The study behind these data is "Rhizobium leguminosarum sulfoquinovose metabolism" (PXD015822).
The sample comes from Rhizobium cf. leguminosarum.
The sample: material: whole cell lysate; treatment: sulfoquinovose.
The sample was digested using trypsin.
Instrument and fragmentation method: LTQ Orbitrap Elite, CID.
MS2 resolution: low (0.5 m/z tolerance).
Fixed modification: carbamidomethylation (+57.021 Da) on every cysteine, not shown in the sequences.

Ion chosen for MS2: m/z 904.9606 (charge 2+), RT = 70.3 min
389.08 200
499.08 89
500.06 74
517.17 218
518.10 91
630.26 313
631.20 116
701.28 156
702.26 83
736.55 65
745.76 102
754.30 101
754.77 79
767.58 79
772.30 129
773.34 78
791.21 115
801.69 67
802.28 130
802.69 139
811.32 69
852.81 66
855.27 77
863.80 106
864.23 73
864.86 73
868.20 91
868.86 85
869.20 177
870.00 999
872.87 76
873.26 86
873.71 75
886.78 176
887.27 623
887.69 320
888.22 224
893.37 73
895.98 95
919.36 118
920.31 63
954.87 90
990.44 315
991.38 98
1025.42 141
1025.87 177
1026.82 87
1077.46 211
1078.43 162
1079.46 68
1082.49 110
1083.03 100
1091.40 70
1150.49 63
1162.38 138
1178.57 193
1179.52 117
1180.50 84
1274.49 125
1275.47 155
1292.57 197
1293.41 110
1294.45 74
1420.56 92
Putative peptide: TSINTNTSAM[Oxidation]AALQTLR
Certainty: 99%
PTMs: oxidation on M10; Molecular formula: C73H129N23O28S; Calculated mass: 1807.9098 Da; Share of listed intensity explained: 43%; Protein: Flagellin (HLI17_15795, A0A7Y2R5M4); Position in protein: 2-18; Observed mass: 1807.907 Da
Peak assignments:
y3 389.08
b5-H2O 499.08
b5 or y4 517.17
y5 630.26
b6 631.20
y6 701.28
y6 iso1 702.26
y14^2 754.77
y7 772.30
y7 iso1 773.34
b8-NH3 802.28
y15^2 811.32
b9-NH3 873.26
prec-H2O^2 895.98
y8 919.36
y8 iso1 920.31
y9 990.44
y9 iso1 991.38
y10 1077.46
y10 iso1 1078.43
b11-NH3 1091.40
b12-NH3 1162.38
y11 1178.57
b13-H2O 1274.49
b13-NH3 1275.47
y12 1292.57
y12 iso1 1293.41
b14 1420.56